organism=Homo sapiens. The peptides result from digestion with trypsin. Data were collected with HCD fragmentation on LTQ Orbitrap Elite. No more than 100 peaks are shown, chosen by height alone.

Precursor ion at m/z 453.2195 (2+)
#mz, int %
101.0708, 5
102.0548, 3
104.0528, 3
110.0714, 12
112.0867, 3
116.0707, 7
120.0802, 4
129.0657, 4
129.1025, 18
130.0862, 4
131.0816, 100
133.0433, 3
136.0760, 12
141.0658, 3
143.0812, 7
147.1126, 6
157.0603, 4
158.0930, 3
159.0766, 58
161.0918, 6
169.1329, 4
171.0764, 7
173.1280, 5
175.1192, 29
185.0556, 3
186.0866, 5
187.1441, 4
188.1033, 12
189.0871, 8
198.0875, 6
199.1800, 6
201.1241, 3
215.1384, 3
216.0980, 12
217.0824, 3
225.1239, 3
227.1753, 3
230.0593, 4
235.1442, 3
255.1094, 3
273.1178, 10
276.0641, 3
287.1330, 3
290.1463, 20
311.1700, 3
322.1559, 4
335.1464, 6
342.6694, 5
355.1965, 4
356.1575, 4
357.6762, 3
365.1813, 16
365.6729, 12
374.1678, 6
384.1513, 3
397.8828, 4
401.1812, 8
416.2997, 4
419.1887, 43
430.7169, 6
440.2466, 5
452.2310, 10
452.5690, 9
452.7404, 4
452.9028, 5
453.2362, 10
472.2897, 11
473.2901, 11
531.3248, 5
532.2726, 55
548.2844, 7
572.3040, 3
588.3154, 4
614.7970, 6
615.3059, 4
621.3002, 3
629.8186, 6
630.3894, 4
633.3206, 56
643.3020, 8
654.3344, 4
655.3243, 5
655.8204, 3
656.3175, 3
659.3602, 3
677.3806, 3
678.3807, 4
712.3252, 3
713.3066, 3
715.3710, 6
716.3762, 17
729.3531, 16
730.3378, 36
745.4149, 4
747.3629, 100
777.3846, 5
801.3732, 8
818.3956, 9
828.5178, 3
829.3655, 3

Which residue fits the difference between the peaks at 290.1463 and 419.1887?
The gap is 129.0424, which matches glutamate (E), residue mass 129.0426.

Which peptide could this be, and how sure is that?
SANTLEDR - 99%

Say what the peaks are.
a2 at 131.0816, y6 at 747.3629, b2 at 159.0766, y5 at 633.3206, y4 at 532.2726, y3 at 419.1887, y6-NH3 at 730.3378, y1 at 175.1192, y2 at 290.1463, y6-H2O at 729.3531, y6-H2O(2+) at 365.1813, internal-NT-CO at 188.1033, y6-NH3(2+) at 365.6729, internal-NT at 216.0980, b3 at 273.1178, y7 at 818.3956, y7-NH3 at 801.3732, y3-H2O at 401.1812, internal-NT-H2O at 198.0875, b4 at 374.1678, internal-AN at 186.0866, internal-TL-CO at 187.1441, b4-H2O at 356.1575, y1-NH3 at 158.0930, internal-TL at 215.1384, b2-H2O at 141.0658, immonium R-NH3 at 112.0867, internal-ANT at 287.1330, immonium E at 102.0548, b7-H2O at 713.3066, b3-H2O at 255.1094